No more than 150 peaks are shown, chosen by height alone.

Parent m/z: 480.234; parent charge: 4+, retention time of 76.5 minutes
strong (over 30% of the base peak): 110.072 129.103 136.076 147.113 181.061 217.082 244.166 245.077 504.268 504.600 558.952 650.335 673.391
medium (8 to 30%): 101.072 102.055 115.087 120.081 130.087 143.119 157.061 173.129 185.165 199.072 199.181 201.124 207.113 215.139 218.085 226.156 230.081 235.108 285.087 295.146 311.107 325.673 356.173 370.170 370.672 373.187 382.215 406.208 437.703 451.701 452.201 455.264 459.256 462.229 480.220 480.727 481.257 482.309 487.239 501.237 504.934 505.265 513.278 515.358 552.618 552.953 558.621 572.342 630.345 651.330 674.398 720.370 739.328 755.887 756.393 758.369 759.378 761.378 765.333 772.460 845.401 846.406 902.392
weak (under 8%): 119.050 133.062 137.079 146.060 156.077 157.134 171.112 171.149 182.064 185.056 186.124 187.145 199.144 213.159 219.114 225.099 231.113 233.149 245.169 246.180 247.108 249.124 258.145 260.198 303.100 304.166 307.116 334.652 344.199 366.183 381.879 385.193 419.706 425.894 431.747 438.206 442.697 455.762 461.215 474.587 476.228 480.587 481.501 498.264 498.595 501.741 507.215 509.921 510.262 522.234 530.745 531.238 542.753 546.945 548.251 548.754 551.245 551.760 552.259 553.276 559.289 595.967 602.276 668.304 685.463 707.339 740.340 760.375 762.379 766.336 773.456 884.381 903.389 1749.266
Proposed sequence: DEYAC(cam)RVN(deam)HVTLSQPK
Probability correct: 99%
Intensity explained: 46%; Bond coverage: 10 of 15; Source protein: Beta-2-microglobulin (B2M, P61769); Species: Homo sapiens; Precursor neutral mass: 1916.907 Da; Residues the ladder does not order: D1-E2, C5-N8, S13-Q14
Identified fragments:
136.076,imm. Y
217.082,a2
673.391,y6
110.072,imm. H
129.103,y1-H2O
147.113,y1
244.166,y2
504.268,y13+++
504.600,y13+++ iso1
558.952,y14+++ iso1
245.077,b2
674.398,y6 iso1
130.087,y1-NH3
772.460,y7
102.055,imm. E
558.621,y14+++
572.342,y5
459.256,y4
504.934,y13+++ iso2
765.333,b13-NH3++
226.156,y2-H2O
101.072,imm. Q
455.264,y8++
755.887,y13++
505.265,y13+++ iso3
756.393,y13++ iso1
218.085,a2 iso1
720.370,y12++
559.289,y14+++ iso2
773.456,y7 iso1
245.169,y2 iso1
551.245,internal YAC(cam)R
531.238,internal C(cam)RVN(deam)
137.079,imm. Y iso1
455.762,y8++ iso1

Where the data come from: Biological source: Homo sapiens. Sample conditions: method: Q Exactive, LC-MS/MS. Digestion protease: trypsin. The fragmentation method was HCD.